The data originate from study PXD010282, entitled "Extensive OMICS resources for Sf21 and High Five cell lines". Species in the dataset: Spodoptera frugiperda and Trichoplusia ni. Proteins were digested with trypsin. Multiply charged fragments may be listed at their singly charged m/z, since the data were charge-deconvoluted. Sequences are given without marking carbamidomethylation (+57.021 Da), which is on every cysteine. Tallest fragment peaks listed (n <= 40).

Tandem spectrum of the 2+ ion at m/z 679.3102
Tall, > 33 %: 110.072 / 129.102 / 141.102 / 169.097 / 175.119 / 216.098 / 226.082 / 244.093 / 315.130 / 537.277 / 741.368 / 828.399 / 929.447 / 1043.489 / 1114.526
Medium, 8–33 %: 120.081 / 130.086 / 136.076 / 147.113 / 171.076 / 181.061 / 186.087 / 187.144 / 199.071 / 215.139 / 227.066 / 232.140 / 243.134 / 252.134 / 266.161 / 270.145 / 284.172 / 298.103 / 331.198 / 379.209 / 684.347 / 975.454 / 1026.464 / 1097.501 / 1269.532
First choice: NEANTSGFGTFGR [almost certain, 99%]
Precursor mass error: +0.0 ppm | Explained intensity: 61% | Bond coverage: 10 of 12 | Precursor neutral mass: 1356.606 Da | Residues whose order the peaks leave open: N1-E2, G9-T10
Labelled peaks: 244.09 (b2), 216.10 (a2), 828.40 (y8), 1114.53 (y11), 1043.49 (y10), 741.37 (y7), 929.45 (y9), 315.13 (b3), 226.08 (b2-H2O), 537.28 (y5), 175.12 (y1), 684.35 (y6), 1026.46 (y10-NH3), 120.08 (immonium F), 186.09 (AN internal), 1097.50 (y11-NH3), 298.10 (b3-NH3), 379.21 (y3), 232.14 (y2), 227.07 (b2-NH3)